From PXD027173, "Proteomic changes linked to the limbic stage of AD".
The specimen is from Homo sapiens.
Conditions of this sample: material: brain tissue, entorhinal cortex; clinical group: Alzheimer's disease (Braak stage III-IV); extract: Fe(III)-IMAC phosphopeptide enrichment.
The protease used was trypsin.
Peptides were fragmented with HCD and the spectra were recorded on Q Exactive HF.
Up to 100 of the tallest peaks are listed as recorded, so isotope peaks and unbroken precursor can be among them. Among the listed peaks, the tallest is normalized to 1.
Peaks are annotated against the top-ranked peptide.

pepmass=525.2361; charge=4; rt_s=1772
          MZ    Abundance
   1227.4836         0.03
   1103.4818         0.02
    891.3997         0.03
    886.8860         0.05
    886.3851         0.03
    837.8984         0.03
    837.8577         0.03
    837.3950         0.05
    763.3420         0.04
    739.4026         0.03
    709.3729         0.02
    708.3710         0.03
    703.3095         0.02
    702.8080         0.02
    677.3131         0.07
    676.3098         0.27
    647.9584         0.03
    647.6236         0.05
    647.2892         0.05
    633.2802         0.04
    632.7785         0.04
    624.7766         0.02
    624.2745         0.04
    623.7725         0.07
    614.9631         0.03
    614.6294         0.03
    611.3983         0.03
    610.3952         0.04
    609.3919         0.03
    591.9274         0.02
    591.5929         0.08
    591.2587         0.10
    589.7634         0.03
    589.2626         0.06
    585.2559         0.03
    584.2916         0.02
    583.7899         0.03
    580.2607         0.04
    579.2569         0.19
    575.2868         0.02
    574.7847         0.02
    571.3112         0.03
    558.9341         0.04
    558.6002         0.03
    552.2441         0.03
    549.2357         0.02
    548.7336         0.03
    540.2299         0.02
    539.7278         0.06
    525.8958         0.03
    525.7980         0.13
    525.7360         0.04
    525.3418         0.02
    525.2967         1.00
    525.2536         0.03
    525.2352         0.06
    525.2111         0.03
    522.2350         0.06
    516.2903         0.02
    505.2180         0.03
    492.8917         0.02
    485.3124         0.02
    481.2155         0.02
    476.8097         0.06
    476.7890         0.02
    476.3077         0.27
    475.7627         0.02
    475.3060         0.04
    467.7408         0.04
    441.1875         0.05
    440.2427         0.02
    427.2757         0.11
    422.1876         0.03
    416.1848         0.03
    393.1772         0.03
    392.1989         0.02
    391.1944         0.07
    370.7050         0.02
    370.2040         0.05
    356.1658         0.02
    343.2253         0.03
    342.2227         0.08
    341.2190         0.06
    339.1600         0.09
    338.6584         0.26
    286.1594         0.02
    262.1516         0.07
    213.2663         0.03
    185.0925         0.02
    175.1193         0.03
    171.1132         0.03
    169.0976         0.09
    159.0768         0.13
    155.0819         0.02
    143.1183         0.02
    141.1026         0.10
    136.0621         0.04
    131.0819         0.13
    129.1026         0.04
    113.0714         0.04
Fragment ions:
- 175.1193: y1
- 262.1516: y2
- 391.1944: y3
- 522.2350: y4
- 579.2569: y5
- 676.3098: y6
- 338.6584: y6^2+
- 763.3420: y7
- 891.3997: y8
- 1103.4818: y10
- 552.2441: y10^2+
- 837.8577: y14^2+
- 886.3851: y15^2+
- 591.2587: y15^3+
- 647.2892: y17^3+
- 159.0768: b2
- 837.3950: y15-H3PO4^2+
- 702.8080: b13-H2O^2+
- 131.0819: a2
- 525.2352: precursor^4+
- 339.1600: y6^2+ isotope
- 392.1989: y3 isotope
- 580.2607: y5 isotope
- 591.5929: y15^3+ isotope
- 591.9274: y15^3+ 2nd isotope
- 647.6236: y17^3+ isotope
- 647.9584: y17^3+ 2nd isotope
- 677.3131: y6 isotope
- 703.3095: b13-H2O^2+ isotope
- 837.8984: y15-H3PO4^2+ isotope
- 886.8860: y15^2+ isotope
Call: ASPAPPRHT[+79.9663]PDQSPGMESR (0.99)
Theoretical neutral mass: 2096.9099 Da; Precursor error: +2.6 ppm; Taxon: Homo sapiens; Measured neutral mass: 2096.915 Da